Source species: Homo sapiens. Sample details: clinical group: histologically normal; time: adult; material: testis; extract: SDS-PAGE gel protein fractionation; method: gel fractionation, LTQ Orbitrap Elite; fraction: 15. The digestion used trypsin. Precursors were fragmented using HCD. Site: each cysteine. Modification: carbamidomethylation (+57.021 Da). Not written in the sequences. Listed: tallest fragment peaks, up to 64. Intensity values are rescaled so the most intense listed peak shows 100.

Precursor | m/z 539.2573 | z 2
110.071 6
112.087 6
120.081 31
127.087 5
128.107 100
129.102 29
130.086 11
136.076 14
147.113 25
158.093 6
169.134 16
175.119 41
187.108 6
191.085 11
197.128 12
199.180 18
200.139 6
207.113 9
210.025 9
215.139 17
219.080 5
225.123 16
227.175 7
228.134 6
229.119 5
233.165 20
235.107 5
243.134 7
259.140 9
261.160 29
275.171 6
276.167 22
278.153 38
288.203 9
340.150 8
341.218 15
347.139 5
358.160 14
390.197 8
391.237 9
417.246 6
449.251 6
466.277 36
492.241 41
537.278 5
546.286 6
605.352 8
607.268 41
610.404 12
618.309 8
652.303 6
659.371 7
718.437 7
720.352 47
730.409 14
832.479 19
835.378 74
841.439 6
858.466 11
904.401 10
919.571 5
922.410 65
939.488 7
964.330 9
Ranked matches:
  [Acetyl]-LSDLDSETR: 99%
Modified residues: acetylation on the N-terminus; Molecular formula: C43H72N12O20; Monoisotopic mass: 1076.4986 Da; Precursor mass error: +1.4 ppm; Protein's organism: Homo sapiens; Measured neutral mass: 1076.500 Da
Peak annotations: 128.107 is a(1)+; 835.378 is y(7)+; 922.410 is y(8)+; 720.352 is y(6)+; 607.268 is y(5)+; 492.241 is y(4)+; 175.119 is y(1)+; 276.167 is y(2)+; 215.139 is a(2)+; 225.123 is b(2)-H2O+; 358.160 is b(3)+; 904.401 is y(8)-H2O+; 259.140 is y(2)-NH3+; 340.150 is b(3)-H2O+; 243.134 is b(2)+; 112.087 is Imm-R-NH3; 158.093 is y(1)-NH3+; 229.119 is internal-DL